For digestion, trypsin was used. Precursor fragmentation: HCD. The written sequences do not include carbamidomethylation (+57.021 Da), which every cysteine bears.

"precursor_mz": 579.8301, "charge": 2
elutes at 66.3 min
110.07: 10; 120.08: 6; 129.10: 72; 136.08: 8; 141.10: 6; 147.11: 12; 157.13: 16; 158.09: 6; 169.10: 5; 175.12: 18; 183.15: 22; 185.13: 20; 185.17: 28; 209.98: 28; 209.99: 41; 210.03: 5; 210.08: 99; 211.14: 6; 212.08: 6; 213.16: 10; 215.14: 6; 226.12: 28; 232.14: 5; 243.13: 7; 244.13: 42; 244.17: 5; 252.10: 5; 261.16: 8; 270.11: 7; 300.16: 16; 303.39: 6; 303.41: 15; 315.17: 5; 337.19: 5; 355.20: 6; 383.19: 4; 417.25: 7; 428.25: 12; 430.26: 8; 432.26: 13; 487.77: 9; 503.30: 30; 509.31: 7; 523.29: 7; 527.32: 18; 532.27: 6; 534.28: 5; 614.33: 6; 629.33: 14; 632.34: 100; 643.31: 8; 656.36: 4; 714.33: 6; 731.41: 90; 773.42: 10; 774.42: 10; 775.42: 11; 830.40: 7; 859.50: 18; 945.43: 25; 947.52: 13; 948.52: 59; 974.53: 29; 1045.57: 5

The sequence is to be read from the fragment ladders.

For precursor m/z 579.8301 and charge 2+: neutral mass 1157.646 Da.

y series, read from the C-terminus, beginning at water plus a proton (19.018):
y1 175.12: +156.10 = R
y2 232.14: +57.02 = G
y4 432.26: +200.12 = a gap consistent with L/I + S, or T + V
y5 503.30: +71.04 = A
y6 632.34: +129.04 = E
y7 731.41: +99.07 = V
y8 859.50: +128.09 = K
y9 974.53: +115.03 = D
y10 1045.57: +71.04 = A
The whole peptide (MH+) lies 113.08 above the last y ion, matching L/I

The b series goes from the N-terminus, and its starting value is a proton (1.007):
b2 185.13: +184.12 = a gap consistent with A + L/I
b3 300.16: +115.03 = D
b4 428.25: +128.09 = K
b5 527.32: +99.07 = V
b6 656.36: +129.04 = E

The steps fix LADKVEA<200.12>GR, where a mass stands for residues that they leave open. L stands for leucine or isoleucine, which have the same mass.

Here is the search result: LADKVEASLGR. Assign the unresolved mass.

The gap of 200.12 is SL, calculated 200.116.
Its calculated mass is 1157.640 Da, and the precursor gives 1157.646.

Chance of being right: 99%
Ion assignments: 157.13 = a2, 158.09 = y1-NH3, 175.12 = y1, 185.13 = b2, 232.14 = y2, 300.16 = b3, 315.17 = int(ADK), 355.20 = b7-H2O 2+, 428.25 = b4, 430.26 = y8 2+, 432.26 = y4, 487.77 = y9 2+, 503.30 = y5, 509.31 = b5-H2O, 523.29 = y10 2+, 527.32 = b5, 614.33 = y6-H2O, 632.34 = y6, 656.36 = b6, 731.41 = y7, 859.50 = y8, 974.53 = y9, 1045.57 = y10